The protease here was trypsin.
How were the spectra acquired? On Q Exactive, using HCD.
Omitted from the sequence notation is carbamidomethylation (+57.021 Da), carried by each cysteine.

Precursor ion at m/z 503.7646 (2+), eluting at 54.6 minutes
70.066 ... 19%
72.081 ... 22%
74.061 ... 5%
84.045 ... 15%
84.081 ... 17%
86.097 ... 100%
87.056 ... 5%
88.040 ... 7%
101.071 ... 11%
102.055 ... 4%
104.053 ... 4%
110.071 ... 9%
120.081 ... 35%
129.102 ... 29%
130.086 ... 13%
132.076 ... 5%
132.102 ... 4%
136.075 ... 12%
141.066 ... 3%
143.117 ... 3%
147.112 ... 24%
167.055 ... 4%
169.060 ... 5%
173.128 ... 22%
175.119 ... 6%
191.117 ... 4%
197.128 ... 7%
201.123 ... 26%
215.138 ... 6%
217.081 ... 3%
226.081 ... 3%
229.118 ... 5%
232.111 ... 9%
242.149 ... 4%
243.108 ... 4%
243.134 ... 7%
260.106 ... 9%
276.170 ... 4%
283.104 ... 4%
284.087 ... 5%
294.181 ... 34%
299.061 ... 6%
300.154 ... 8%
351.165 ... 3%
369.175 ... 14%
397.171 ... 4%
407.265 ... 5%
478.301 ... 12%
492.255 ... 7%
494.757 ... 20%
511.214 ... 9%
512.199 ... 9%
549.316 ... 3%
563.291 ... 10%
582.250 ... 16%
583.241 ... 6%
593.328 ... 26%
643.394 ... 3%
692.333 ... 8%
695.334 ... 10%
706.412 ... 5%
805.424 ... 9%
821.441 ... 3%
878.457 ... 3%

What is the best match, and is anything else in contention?
1. QGDIDAIFK - 99%

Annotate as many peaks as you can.
  147.112 y1+
  294.181 y2+
  407.265 y3+
  478.301 y4+
  593.328 y5+
  706.412 y6+
  821.441 y7+
  878.457 y8+
  129.102 y1-H2O+
  130.086 y1-NH3+
  276.170 y2-H2O+
  169.060 b2-NH3+
  283.104 b3-H2O+
  284.087 b3-NH3+
  397.171 b4-NH3+
  511.214 b5-H2O+
  512.199 b5-NH3+
  582.250 b6-H2O+
  695.334 b7-H2O+
  101.071 a1+
  494.757 precursor-H2O++
  201.123 int. DI-CO
  229.118 int. DI
  300.154 int. IDA
  84.045 Imm-Q-NH3
  84.081 Imm-K-NH3
  86.097 Imm-L/I
  88.040 Imm-D
  120.081 Imm-F

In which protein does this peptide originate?
Eukaryotic translation initiation factor 4H (EIF4H, Q15056), residues 55 to 63.

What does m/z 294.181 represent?
For m/z 294.181, the assignment is y2+: the last 2 residues (FK), charge 1+.

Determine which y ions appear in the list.
y1, y2, y3, y4, y5, y6, y7 and y8.

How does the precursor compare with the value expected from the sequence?
Referenced to the computed m/z of 503.7638, the error is +1.5 ppm.